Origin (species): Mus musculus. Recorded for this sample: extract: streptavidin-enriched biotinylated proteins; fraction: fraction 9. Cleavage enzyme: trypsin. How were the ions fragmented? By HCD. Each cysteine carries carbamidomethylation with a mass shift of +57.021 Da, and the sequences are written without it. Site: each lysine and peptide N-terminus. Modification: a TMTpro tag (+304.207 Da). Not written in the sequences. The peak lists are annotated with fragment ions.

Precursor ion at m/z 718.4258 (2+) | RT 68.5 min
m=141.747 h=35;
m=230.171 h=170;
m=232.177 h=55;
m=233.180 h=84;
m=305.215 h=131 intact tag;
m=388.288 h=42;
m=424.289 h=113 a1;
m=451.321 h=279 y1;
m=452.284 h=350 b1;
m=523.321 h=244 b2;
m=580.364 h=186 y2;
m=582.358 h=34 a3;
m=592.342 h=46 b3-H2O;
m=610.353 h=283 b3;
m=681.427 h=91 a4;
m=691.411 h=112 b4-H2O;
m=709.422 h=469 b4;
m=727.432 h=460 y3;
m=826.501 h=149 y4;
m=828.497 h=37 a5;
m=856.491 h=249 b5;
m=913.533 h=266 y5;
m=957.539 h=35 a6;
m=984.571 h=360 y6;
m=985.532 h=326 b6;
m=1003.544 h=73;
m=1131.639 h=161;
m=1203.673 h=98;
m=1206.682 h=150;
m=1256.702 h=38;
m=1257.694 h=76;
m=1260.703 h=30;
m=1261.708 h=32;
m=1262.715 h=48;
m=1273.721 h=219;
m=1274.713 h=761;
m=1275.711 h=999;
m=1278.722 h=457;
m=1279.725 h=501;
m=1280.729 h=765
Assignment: FASVFEK (99%)
Chemical formula: C56[13C]14H108N10[15N]4O17
Source protein: Actin-related protein 2/3 complex subunit 2 (Arpc2, Q9CVB6)
Location: 121-127
Precursor neutral mass: 1434.837 Da